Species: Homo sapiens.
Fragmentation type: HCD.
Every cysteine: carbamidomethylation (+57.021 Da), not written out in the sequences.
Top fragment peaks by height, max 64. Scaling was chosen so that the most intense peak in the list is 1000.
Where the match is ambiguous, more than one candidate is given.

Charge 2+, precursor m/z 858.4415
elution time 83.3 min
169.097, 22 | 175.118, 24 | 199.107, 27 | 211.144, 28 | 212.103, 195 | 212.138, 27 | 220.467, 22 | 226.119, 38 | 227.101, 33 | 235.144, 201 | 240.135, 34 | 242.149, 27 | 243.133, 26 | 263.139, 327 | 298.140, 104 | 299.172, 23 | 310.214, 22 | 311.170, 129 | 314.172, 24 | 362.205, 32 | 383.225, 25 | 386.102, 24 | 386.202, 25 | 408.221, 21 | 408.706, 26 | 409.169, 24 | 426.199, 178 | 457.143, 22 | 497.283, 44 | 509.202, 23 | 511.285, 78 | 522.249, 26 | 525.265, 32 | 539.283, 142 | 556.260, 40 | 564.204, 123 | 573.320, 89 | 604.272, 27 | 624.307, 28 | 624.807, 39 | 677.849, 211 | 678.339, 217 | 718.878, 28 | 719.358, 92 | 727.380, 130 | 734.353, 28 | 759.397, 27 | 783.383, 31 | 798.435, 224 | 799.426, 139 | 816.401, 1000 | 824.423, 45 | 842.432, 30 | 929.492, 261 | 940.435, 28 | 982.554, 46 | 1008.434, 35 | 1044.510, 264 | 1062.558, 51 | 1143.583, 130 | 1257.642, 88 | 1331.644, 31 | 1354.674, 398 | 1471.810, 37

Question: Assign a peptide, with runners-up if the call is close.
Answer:
1. YVVPNVDLPPLCSSR - near certain, 99%

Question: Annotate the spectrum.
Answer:
| m/z | ion |
|---|---|
| 175.118 | y1 |
| 211.144 | LP internal |
| 212.103 | PN internal |
| 235.144 | a2 |
| 263.139 | b2 |
| 311.170 | VPN internal |
| 362.205 | b3 |
| 408.706 | y7++ |
| 426.199 | PNVD internal |
| 539.283 | PNVDL internal |
| 677.849 | y12++ |
| 719.358 | y6 |
| 727.380 | y13++ |
| 816.401 | y7 |
| 929.492 | y8 |
| 1044.510 | y9 |
| 1143.583 | y10 |
| 1257.642 | y11 |
| 1354.674 | y12 |

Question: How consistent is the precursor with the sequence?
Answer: m/z (calc) = 858.4429; error = -1.6 ppm.

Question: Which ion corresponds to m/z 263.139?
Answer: Peak m/z 263.139 -> b2: the first 2 residues (YV), charge 1+.

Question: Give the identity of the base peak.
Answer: Ion y7 is the peak at m/z 816.401: the last 7 residues (PPLCSSR), charge 1+.

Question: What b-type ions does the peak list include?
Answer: b2 and b3.